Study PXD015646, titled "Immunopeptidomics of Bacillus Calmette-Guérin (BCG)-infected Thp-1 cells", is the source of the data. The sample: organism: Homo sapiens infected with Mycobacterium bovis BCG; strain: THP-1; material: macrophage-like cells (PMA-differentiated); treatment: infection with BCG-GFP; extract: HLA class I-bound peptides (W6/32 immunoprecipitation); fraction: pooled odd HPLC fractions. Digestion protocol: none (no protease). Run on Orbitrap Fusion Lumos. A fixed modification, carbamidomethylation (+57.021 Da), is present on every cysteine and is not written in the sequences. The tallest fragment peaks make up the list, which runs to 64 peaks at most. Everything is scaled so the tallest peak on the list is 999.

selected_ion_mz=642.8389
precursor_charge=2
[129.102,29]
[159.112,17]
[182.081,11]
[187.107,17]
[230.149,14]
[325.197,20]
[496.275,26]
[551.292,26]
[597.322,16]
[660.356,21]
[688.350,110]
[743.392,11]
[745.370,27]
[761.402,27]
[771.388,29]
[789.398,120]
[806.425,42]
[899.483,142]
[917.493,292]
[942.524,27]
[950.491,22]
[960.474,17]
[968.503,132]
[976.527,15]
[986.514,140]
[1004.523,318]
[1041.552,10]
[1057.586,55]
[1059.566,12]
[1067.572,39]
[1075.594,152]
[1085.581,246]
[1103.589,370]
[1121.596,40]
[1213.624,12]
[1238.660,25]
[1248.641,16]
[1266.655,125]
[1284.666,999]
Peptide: APRPEHTKSVY
P(correct): 0.99
Other candidates: none found
Formula: C57H89N17O17
Calculated monoisotopic mass: 1283.6622 Da
Explained intensity: 84%
Bond coverage: 8 of 10
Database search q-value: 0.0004
From protein: Serine/threonine-protein kinase PAK 1 (PAK1, Q13153)
Residues: 191-201
Precursor neutral mass: 1283.663 Da
Order not shown by the fragments: P2-R3, P4-E5
Labelled peaks:
mz,ion
1284.666,precursor
1103.589,b10
1004.523,b9
917.493,b8
1085.581,b10-H2O
1075.594,a10
899.483,b8-H2O
986.514,b9-H2O
789.398,b7
688.350,b6
771.388,b7-H2O
761.402,a7
551.292,b5
496.275,y4
660.356,a6
325.197,b3
960.474,y8
159.112,int SV-CO
187.107,int SV
597.322,y5
976.527,a9
230.149,int TK
1213.624,y10
182.081,y1